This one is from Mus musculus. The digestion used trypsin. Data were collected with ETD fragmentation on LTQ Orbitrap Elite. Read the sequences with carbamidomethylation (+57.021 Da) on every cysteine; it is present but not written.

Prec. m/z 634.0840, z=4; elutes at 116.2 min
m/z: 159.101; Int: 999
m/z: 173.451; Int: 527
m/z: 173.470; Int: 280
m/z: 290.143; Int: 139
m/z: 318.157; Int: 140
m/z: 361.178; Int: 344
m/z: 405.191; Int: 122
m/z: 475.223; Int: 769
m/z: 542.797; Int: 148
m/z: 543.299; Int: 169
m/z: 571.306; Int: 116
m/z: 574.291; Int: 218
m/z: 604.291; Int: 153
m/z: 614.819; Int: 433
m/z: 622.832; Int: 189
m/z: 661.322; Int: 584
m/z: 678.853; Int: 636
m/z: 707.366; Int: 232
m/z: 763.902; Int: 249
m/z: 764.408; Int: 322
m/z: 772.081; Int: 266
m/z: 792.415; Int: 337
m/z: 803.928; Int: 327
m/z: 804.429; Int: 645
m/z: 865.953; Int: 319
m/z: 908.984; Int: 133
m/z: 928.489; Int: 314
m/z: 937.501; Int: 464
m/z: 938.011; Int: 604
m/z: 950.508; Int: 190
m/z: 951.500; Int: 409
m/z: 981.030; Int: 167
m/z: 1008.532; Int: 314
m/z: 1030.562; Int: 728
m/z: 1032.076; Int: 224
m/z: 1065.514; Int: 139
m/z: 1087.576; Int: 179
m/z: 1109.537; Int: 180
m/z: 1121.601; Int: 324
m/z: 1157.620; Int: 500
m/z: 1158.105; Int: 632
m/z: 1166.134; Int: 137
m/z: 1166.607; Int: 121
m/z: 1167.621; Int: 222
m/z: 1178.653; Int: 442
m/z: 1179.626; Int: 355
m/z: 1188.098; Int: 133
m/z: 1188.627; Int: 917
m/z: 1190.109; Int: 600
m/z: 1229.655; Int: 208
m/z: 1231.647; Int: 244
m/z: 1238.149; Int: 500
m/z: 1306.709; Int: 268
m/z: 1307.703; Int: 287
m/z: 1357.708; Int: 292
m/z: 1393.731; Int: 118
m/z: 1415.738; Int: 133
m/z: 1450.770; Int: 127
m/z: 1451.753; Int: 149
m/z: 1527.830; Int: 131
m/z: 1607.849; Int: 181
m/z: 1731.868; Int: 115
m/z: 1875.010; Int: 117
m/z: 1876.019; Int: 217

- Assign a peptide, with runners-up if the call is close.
  GFTPLDRFGLGQSGRIPGSVNAMR (confidence 99%)

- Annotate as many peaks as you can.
  159.101 [z1] | 290.143 [z2] | 361.178 [z3] | 475.223 [z4] | 542.797 [z10(2+)] | 543.299 [z10(2+)+i] | 571.306 [z11(2+)] | 574.291 [z5] | 614.819 [z12(2+)] | 661.322 [z6] | 678.853 [z13(2+)] | 707.366 [z14(2+)] | 763.902 [z15(2+)] | 764.408 [z15(2+)+i] | 792.415 [z16(2+)] | 803.928 [c15(2+)] | 804.429 [c7] | 865.953 [z17(2+)] | 908.984 [c17(2+)] | 928.489 [z9] | 937.501 [c18(2+)] | 938.011 [c18(2+)+i] | 951.500 [c8] | 981.030 [c19(2+)] | 1008.532 [c9] | 1030.562 [c20(2+)] | 1087.576 [c21(2+)] | 1121.601 [c10] | 1157.620 [y11] | 1178.653 [c11] | 1188.627 [c23(2+)] | 1306.709 [c12] | 1307.703 [c12+i] | 1357.708 [z13+H] | 1393.731 [c13] | 1450.770 [c14]

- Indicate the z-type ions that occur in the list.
  z1, z2, z3, z4, z5, z6, z9, z10, z11, z12, z13, z14, z15, z16 and z17.

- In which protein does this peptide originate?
  CLIP-associating protein 1 (Clasp1, Q80TV8), residues 766 to 789.

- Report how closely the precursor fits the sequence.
  Calculation gives m/z 634.0828, hence an error of +1.9 ppm.

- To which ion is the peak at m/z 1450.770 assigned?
  m/z 1450.770 represents c14, namely the first 14 residues (GFTPLDRFGLGQSG), charge 1+.